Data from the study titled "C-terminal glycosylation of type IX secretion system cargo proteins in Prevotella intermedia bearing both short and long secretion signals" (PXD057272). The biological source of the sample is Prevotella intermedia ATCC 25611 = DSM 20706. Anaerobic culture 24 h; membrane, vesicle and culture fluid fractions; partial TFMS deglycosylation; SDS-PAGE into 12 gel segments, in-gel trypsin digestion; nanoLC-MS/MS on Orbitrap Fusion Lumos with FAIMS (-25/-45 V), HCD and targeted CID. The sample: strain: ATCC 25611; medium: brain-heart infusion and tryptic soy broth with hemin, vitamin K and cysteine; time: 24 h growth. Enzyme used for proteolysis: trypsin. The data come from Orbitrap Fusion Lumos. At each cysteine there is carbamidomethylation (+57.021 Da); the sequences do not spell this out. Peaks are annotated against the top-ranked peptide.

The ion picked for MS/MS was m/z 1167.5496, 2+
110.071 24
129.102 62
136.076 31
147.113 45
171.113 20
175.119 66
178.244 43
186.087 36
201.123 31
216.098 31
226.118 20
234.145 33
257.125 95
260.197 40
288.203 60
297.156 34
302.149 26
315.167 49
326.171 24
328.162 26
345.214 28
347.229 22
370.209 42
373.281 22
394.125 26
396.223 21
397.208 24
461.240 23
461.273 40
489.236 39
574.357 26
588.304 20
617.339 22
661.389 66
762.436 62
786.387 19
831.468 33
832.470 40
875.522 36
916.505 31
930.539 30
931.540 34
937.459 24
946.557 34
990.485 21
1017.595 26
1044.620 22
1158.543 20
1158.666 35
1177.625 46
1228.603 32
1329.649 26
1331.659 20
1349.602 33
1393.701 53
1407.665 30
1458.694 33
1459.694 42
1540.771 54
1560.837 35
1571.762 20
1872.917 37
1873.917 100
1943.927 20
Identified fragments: 661.389 is y6, 762.436 is y7, 129.102 is y1-H2O, 1540.771 is y14, 1393.701 is y13, 315.167 is b3, 1177.625 is y11, 147.113 is y1, 461.273 is y4, 875.522 is y8, 297.156 is b3-H2O, 946.557 is y9, 234.145 is y2, 201.123 is b2, 574.357 is y5, 1017.595 is y10, 347.229 is y3, 1158.543 is precursor-H2O++
Proposed peptide: VTNMNSM(+15.99)FSECAALTSLNLSK
Confidence: 75%
Competing matches: VTNM(+15.99)NSMFSECAALTSLNLSK, probability 10%
Positional isomers that this scan does not fully resolve.